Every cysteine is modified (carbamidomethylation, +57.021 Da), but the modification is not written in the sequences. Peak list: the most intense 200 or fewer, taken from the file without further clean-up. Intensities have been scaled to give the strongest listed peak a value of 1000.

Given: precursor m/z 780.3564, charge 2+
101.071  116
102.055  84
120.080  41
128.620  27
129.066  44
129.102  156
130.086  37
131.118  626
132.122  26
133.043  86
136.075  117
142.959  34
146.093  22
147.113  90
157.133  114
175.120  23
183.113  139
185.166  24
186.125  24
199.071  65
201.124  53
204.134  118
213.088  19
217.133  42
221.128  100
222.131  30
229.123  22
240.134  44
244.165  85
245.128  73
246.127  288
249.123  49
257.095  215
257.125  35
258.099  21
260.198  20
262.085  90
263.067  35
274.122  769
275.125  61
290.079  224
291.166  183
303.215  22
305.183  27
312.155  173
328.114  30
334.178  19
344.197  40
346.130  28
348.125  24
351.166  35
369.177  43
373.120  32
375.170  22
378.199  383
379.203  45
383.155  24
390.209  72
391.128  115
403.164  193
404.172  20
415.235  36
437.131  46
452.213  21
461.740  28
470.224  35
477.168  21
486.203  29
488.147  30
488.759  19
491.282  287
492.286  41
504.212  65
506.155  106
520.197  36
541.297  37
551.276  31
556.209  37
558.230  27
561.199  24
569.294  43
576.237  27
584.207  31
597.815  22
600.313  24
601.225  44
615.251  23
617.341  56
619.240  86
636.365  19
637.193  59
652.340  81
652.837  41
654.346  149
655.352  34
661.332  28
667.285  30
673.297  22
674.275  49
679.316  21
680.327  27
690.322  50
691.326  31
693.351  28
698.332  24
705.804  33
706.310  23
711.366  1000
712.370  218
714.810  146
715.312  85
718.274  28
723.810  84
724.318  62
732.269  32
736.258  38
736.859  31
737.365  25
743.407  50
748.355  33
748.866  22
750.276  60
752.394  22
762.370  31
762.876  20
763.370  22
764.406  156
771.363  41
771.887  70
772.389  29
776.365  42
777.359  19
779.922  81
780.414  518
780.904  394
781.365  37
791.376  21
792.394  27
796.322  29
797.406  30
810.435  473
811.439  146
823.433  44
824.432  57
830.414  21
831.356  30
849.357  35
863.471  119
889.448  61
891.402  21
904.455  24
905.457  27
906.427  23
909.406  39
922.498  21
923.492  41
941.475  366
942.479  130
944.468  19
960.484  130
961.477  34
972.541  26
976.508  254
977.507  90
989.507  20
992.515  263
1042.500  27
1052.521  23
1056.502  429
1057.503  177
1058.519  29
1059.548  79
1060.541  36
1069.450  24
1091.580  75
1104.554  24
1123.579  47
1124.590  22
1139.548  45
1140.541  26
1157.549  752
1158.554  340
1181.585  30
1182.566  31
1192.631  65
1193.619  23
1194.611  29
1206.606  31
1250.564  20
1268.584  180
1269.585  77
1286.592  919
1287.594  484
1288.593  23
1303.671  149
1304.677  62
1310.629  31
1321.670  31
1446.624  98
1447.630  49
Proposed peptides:
- LCETDMVGYLSSGK [0.99]
Modified residues: only the fixed ones; Bond coverage: 13 of 13; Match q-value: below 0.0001
Peak assignments:
| m/z | ion |
|---|---|
| 102.055 | immonium E |
| 129.102 | y1-H2O |
| 130.086 | y1-NH3 |
| 133.043 | immonium C(cam) |
| 136.075 | immonium Y |
| 147.113 | y1 |
| 183.113 | internal LS-H2O |
| 186.125 | y2-H2O |
| 201.124 | internal LS |
| 204.134 | y2 |
| 246.127 | a2 |
| 262.085 | internal CE-CO |
| 274.122 | b2 |
| 275.125 | b2 13C |
| 290.079 | internal CE |
| 291.166 | y3 |
| 334.178 | internal GYL |
| 348.125 | internal TDM |
| 373.120 | internal CET-H2O |
| 375.170 | a3 |
| 378.199 | y4 |
| 379.203 | y4 13C |
| 391.128 | internal CET |
| 403.164 | b3 |
| 477.168 | internal ETDM |
| 486.203 | b4-H2O |
| 491.282 | y5 |
| 492.286 | y5 13C |
| 504.212 | b4 |
| 506.155 | internal CETD |
| 601.225 | b5-H2O |
| 619.240 | b5 |
| 654.346 | y6 |
| 655.352 | y6 13C |
| 693.351 | y7-H2O |
| 711.366 | y7 |
| 712.370 | y7 13C |
| 714.810 | y13-H2O++ |
| 715.312 | y13-H2O++ 13C |
| 723.810 | y13++ |
| 732.269 | b6-H2O |
| 750.276 | b6 |
| 810.435 | y8 |
| 811.439 | y8 13C |
| 941.475 | y9 |
| 942.479 | y9 13C |
| 1056.502 | y10 |
| 1057.503 | y10 13C |
| 1139.548 | y11-H2O |
| 1157.549 | y11 |
| 1158.554 | y11 13C |
| 1268.584 | y12-H2O |
| 1269.585 | y12-H2O 13C |
| 1286.592 | y12 |
| 1287.594 | y12 13C |
| 1288.593 | y12 13C2 |
| 1446.624 | y13 |
| 1447.630 | y13 13C |
Likely also present: AGQPFVAIDCGSIPK, 2+, precursor 780.40. Ions: b2 129.066, y2 244.165, b3 257.125, b6 600.313, y6 661.332, y7 776.365, y8 889.448, y9 960.484, y10 1059.548, y12 1303.671

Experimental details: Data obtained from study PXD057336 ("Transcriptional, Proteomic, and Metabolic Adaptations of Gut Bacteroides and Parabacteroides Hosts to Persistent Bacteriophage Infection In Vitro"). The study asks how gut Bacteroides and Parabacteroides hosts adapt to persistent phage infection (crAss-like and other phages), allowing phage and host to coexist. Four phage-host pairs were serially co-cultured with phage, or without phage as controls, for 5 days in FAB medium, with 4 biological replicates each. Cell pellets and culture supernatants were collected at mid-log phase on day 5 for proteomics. Enzyme used for proteolysis: trypsin. The instrument was Orbitrap Exploris 480, and the fragmentation method was HCD.